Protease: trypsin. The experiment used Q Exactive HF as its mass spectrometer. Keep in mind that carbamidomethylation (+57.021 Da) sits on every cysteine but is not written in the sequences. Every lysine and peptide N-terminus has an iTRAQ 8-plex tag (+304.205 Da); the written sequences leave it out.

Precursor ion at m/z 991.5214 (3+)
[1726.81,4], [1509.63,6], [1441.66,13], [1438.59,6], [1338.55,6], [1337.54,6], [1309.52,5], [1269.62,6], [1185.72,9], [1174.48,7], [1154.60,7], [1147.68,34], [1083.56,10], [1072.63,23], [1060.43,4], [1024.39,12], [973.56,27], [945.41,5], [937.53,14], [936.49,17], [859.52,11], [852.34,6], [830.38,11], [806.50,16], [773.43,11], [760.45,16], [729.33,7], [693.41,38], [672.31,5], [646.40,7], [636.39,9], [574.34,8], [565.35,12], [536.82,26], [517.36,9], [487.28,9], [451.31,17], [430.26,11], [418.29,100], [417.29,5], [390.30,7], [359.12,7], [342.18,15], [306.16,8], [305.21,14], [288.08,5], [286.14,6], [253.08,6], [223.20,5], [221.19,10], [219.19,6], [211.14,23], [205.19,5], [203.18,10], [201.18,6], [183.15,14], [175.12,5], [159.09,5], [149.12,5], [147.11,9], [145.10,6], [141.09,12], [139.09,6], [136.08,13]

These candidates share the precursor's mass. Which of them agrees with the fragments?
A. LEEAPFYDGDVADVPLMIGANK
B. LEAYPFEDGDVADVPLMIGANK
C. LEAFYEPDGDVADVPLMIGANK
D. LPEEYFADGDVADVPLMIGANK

Option: D; peptide: LPEEYFADGDVADVPLMIGANK. b and y ion matches: 13 for A, 13 for B, 13 for C and 16 for D.

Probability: 0.99
Marked peaks: 451.31 -> y1 +K; 565.35 -> y2 +N; 636.39 -> y3 +A; 693.41 -> y4 +G; 806.50 -> y5 +I; 937.53 -> y6 +M; 1147.68 -> y8 +PL; 574.34 -> y8^2; 418.29 -> b1 +L; 773.43 -> b4 +PEE; 936.49 -> b5 +Y; 1083.56 -> b6 +F; 1154.60 -> b7 +A; 1269.62 -> b8 +D; 1441.66 -> b10 +GD; 1726.81 -> b13 +VAD; 390.30 -> a1; 183.15 -> int PL-CO; 211.14 -> int PL; 286.14 -> int DVA; 288.08 -> int DGD; 342.18 -> int PLM; 359.12 -> int ADGD; 136.08 -> immonium Y